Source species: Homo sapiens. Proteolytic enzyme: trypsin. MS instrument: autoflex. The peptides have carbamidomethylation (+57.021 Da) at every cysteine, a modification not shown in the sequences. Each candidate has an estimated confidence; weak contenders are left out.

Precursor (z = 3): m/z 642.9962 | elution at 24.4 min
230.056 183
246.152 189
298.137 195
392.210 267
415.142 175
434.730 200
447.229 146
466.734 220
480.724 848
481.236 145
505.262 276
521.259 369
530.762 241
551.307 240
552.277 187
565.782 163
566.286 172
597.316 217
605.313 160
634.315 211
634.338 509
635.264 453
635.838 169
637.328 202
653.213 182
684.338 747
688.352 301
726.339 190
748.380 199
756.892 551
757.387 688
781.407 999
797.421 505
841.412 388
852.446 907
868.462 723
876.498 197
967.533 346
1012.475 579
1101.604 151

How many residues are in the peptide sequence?
A total of 18 residues.

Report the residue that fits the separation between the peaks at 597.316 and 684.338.
The distance between the peaks is 87.022, which fits the residue mass of serine (S), 87.032.

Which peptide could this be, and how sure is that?
1. DSLVHSSPHVALSHVDAR, 0.99

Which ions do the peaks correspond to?
246.15: y2; 597.32: y5; 684.34: y6; 797.42: y7; 868.46: y8; 434.73: y8²⁺; 967.53: y9; 688.35: y13²⁺; 756.89: y14²⁺; 552.28: b5; 726.34: b7; 480.72: b9²⁺; 565.78: b11²⁺; 841.41: b16²⁺; 635.84: y12-H2O²⁺; 748.38: y14-NH3²⁺; 298.14: b3-H2O; 521.26: b10-H2O²⁺; 637.33: precursor-NH3³⁺; 566.29: b11²⁺ 13C; 757.39: y14²⁺ 13C

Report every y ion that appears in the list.
y2, y5, y6, y7, y8, y9, y13 and y14.